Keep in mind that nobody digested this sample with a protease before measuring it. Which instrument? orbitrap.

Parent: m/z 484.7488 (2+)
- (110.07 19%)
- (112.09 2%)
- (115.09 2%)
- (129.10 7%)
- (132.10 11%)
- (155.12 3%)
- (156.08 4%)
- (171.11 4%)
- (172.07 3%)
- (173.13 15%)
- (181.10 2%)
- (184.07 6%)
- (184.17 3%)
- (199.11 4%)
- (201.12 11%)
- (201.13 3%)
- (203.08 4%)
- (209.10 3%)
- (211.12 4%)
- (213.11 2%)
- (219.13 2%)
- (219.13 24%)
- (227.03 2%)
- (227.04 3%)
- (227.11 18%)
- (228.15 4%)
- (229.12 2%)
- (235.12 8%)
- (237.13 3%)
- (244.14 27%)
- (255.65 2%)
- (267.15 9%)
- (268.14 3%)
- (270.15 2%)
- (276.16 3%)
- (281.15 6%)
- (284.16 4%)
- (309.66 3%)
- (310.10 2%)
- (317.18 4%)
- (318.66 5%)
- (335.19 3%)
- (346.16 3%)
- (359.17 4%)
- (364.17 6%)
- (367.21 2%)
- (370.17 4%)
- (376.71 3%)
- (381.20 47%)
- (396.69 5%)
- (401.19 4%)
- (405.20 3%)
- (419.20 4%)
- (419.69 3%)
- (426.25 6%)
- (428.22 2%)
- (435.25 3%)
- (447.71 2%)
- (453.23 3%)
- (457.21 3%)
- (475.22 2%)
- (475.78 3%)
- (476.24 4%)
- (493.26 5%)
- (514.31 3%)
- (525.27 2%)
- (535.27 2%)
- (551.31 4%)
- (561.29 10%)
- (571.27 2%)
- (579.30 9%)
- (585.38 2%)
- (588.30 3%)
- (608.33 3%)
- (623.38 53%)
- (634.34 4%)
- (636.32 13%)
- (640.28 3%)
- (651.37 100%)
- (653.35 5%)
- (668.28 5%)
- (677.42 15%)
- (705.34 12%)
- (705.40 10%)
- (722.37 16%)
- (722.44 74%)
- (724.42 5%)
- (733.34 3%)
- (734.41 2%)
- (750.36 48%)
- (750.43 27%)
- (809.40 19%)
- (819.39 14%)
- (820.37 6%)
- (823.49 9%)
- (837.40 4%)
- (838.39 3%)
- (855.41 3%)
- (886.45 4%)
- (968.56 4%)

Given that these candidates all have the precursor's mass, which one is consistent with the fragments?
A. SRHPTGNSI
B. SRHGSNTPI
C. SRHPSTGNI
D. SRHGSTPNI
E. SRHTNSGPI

Selected: A, SRHPTGNSI.

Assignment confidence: 99%
Labelled peaks: {"y1": 132.10, "y2": 219.13, "y6": 588.30, "b2": 244.14, "b3": 381.20, "b5": 579.30, "b6": 636.32, "b6^2+": 318.66, "b7": 750.36, "b8": 837.40, "b8^2+": 419.20, "y2-H2O": 201.12, "y6-NH3": 571.27, "b2-NH3": 227.11, "b3-NH3": 364.17, "b5-H2O": 561.29, "b5-H2O^2+": 281.15, "b6-H2O^2+": 309.66, "b7-NH3": 733.34, "b8-H2O": 819.39, "b8-NH3": 820.37, "a5": 551.31, "a6": 608.33, "a7": 722.37, "a8": 809.40, "precursor-NH3^2+": 476.24, "int PTGN": 370.17, "int PTGNS": 457.21, "imm H": 110.07, "imm R-NH3": 112.09}